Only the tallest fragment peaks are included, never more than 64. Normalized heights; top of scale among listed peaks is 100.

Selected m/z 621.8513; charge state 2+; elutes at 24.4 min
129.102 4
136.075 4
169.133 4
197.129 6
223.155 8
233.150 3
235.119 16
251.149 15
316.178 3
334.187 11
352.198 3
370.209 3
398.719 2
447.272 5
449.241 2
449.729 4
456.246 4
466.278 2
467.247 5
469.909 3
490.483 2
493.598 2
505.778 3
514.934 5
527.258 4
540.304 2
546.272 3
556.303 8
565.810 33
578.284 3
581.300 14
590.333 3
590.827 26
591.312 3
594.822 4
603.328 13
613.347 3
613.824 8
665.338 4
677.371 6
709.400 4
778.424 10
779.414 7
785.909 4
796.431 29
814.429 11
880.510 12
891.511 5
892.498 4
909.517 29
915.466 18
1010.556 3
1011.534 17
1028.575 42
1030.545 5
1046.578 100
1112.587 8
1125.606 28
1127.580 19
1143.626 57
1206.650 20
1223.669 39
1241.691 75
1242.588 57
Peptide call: VPHLSKPNHTL (0.99)
Formula: C56H91N17O15 | Mass error: -0.0 ppm | Bonds covered: 9 of 10 | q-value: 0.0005 | Source protein: Guanylate-binding protein 4 (GBP4, Q96PP9) | Protein's organism: Homo sapiens | Residues the ladder does not order: P7-N8
Peak labels: y9 (1046.578), y10 (1143.626), y8 (909.517), y7 (796.431), PH internal (235.119), HL internal (251.149), y5 (581.300), b3 (334.187), y7-H2O (778.424), HL-CO internal (223.155), b10(2+) (556.303), b2 (197.129), b4 (447.272), y8-H2O (891.511), y6 (709.400), a2 (169.133), y8-NH3 (892.498), b9(2+) (505.778), y3-H2O (352.198), b9 (1010.556), y3 (370.209), y2 (233.150), b3-H2O (316.178), y7(2+) (398.719), HLSK internal (466.278)

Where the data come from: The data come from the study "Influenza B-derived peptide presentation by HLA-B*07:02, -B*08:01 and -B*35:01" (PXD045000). Species of origin: Homo sapiens. The sample: strain: C1R.B*07:02; material: B-lymphoblastoid cells; genotype: transfected with HLA-B*07:02; treatment: uninfected; extract: HLA class I peptides immunopurified with W6/32 antibody; fraction: pool 3. No protease was used to prepare these peptides. Spectra were acquired on Q Exactive.